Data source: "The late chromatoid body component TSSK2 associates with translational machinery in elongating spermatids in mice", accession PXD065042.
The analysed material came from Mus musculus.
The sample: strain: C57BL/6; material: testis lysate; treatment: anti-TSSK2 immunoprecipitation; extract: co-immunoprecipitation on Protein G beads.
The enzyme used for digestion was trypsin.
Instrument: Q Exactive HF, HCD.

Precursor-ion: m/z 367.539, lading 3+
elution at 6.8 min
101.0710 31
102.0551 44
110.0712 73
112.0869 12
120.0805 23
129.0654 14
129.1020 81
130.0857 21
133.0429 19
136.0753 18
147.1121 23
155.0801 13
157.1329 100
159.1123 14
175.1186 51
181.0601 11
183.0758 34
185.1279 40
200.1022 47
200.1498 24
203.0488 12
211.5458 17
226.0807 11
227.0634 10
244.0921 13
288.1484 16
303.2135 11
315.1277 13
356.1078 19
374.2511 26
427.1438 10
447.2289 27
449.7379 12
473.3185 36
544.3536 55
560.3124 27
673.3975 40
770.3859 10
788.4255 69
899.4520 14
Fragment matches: {"101.0710": "imm(Q)", "102.0551": "imm(E)", "112.0869": "imm(R-NH3)", "129.1020": "y1-H2O", "130.0857": "y1-NH3", "147.1121": "y1", "157.1329": "a2", "185.1279": "b2", "315.1277": "int(AQD)", "374.2511": "y3", "449.7379": "y8-H2O++", "473.3185": "y4", "544.3536": "y5", "673.3975": "y6", "788.4255": "y7", "899.4520": "y8-NH3"}
Top hit: LAQDEAVRAK (very high, 99%)
Formula: C46H81N15O16 | Calculated monoisotopic mass: 1099.5986 Da | Bond coverage: 7 of 9 | Taxon: Mus musculus | Stretches of unproven order: L1-A2, R8-A9